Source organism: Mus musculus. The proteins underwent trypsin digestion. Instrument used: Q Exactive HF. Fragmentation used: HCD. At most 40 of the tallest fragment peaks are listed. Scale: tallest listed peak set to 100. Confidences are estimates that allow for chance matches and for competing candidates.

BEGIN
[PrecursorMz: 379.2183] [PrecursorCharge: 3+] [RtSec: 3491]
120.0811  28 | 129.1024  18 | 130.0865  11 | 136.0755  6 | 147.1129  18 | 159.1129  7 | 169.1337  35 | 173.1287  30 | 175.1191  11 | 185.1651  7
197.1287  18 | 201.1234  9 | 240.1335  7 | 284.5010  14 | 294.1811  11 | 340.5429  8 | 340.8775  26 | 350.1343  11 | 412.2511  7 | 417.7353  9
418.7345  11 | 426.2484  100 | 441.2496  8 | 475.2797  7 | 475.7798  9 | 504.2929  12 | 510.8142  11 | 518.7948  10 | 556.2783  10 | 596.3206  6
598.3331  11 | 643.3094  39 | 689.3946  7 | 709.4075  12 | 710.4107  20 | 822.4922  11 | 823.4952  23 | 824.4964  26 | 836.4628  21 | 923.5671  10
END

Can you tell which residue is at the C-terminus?
Lysine, i.e. K.

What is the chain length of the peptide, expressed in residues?
Residue count: 10.

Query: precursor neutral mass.
By the relation M = (m/z − 1.00728) × 3, M is 1134.633 Da.

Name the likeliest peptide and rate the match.
  VSLFERVTGK [high]

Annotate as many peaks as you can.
{"120.0811": "imm(F)", "129.1024": "y1-H2O", "130.0865": "y1-NH3", "147.1129": "y1", "159.1129": "a2", "418.7345": "y7^2", "475.2797": "y8^2", "518.7948": "y9^2", "689.3946": "y6", "836.4628": "y7"}

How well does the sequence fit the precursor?
By calculation the m/z is 379.2205, which means an error of -5.8 ppm.

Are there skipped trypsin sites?
1: after R6.

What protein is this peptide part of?
Rab11 family-interacting protein 2 (Rab11fip2, G3XA57), residues 357 to 366.